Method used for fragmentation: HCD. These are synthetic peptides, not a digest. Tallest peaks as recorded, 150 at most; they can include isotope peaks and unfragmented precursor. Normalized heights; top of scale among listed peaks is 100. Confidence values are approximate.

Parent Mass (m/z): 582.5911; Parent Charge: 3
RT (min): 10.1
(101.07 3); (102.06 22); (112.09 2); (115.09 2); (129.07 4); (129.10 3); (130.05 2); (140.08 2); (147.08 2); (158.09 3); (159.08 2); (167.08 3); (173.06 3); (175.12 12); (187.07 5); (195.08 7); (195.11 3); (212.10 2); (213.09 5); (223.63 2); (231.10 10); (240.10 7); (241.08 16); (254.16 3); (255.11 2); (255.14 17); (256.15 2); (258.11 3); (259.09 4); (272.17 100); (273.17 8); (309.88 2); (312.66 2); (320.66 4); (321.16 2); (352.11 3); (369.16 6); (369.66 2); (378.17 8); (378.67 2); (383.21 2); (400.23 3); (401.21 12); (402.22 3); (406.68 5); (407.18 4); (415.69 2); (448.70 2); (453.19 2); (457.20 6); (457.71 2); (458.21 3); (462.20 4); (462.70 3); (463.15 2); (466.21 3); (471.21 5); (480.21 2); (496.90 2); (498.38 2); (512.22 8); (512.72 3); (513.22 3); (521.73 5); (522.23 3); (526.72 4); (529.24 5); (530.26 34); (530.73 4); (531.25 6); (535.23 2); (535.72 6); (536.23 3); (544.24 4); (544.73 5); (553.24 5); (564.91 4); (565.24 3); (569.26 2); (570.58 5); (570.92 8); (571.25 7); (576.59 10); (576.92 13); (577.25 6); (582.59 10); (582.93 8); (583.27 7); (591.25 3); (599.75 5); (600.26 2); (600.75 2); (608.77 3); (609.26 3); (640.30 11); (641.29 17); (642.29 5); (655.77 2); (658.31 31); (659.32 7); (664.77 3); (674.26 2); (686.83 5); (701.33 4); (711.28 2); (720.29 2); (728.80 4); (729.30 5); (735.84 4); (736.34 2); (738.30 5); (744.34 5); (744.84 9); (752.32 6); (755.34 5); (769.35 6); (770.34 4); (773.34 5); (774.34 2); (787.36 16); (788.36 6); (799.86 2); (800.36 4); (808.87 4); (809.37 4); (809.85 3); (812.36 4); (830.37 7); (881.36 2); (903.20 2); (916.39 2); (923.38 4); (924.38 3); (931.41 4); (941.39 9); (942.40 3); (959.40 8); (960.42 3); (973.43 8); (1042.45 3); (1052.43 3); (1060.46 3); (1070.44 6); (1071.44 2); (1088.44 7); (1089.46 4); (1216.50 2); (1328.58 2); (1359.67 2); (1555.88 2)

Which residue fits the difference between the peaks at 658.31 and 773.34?
gap=115.03; residue=aspartate (D); residue mass=115.03

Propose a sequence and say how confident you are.
* EEDRKDGEEQEEPR - 0.99

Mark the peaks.
ion	m/z
Q immonium	101.07
a1+	102.06
R-NH3 immonium	112.09
y1-NH3+	158.09
int GE-CO	159.08
int DG	173.06
y1+	175.12
int GE	187.07
a2+	231.10
int EQ-H2O	240.10
b2-H2O+	241.08
y2-H2O+	254.16
y2-NH3+	255.14
y2-NH3+ 13C	256.15
int EQ	258.11
b2+	259.09
y2+	272.17
y2+ 13C	273.17
b5-H2O++	320.66
b5-H2O++ 13C	321.16
b6-H2O++	378.17
b6-H2O++ 13C	378.67
y3-H2O+	383.21
int DRK	400.23
y3+	401.21
y3+ 13C	402.22
b7-H2O++	406.68
b7-H2O++ 13C	407.18
b7++	415.69
b8-H2O++	471.21
b8++	480.21
b4-H2O+	512.22
b4-H2O+ 13C	513.22
y4+	530.26
b9-H2O++	535.72
b9-H2O++ 13C	536.23
b9++	544.73
precursor-H2O+++	576.59
precursor-NH3+++	576.92
precursor-NH3+++ 13C	577.25
precursor+++	582.59
precursor+++ 13C	582.93
precursor+++ 13C2	583.27
b10-H2O++	599.75
b10-H2O++ 13C	600.26
b10-H2O++ 13C2	600.75
b10++	608.77
b5-H2O+	640.30
b5-NH3+	641.29
b5-NH3+ 13C	642.29
b5+	658.31
b5+ 13C	659.32
b11-NH3++	664.77
y11++	686.83
b12-H2O++	728.80
b12-NH3++	729.30
y12-NH3++	735.84
y12-NH3++ 13C	736.34
y12++	744.34
y12++ 13C	744.84
b6-H2O+	755.34
y6-H2O+	769.35
y6-NH3+	770.34
b6+	773.34
b6+ 13C	774.34
y6+	787.36
y6+ 13C	788.36
y13-H2O++	799.86
y13-NH3++	800.36
y13++	808.87
y13++ 13C	809.37
b7-H2O+	812.36
b7+	830.37
y7+	916.39
a8+	931.41
b8-H2O+	941.39
b8-H2O+ 13C	942.40
b8+	959.40
y8+	973.43
b9-H2O+	1070.44
b9-H2O+ 13C	1071.44
b9+	1088.44
b10+	1216.50